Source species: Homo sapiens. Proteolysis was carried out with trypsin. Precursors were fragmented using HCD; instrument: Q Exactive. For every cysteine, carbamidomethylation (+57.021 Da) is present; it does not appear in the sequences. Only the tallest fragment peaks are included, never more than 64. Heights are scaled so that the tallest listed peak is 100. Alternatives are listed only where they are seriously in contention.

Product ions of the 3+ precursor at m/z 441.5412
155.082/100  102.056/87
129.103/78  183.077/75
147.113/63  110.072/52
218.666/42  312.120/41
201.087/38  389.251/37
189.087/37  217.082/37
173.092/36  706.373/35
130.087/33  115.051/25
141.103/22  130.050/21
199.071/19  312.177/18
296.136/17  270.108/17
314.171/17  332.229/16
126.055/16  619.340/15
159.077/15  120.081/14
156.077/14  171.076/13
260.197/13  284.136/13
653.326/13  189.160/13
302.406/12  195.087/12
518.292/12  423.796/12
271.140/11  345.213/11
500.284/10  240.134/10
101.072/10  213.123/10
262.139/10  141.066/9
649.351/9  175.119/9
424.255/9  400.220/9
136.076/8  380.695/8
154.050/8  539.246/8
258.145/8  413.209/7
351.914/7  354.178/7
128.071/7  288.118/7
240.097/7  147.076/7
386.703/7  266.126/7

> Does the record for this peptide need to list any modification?
Yes, record a diglycine remnant of ubiquitin on K10.

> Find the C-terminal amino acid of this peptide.
K, lysine.

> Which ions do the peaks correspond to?
  147.11 y1 +K
  389.25 y2 +K[GG]
  518.29 y3 +E
  619.34 y4 +T
  706.37 y5 +S
  201.09 b2 +EA
  129.10 y1-H2O
  130.09 y1-NH3
  500.28 y3-H2O
  183.08 b2-H2O
  312.12 b3-H2O
  102.06 a1
  173.09 a2
  270.11 int(EAS-H2O)
  288.12 int(EAS)

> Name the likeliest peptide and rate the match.
- EAEASESTEK[GG]K (confident)

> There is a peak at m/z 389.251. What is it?
The peak at m/z 389.251 is y2: the last 2 residues (KK), charge 1+.

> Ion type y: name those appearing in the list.
y1, y2, y3, y4 and y5.

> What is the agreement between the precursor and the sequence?
Error in ppm: +1.5 (calculated m/z 441.5405).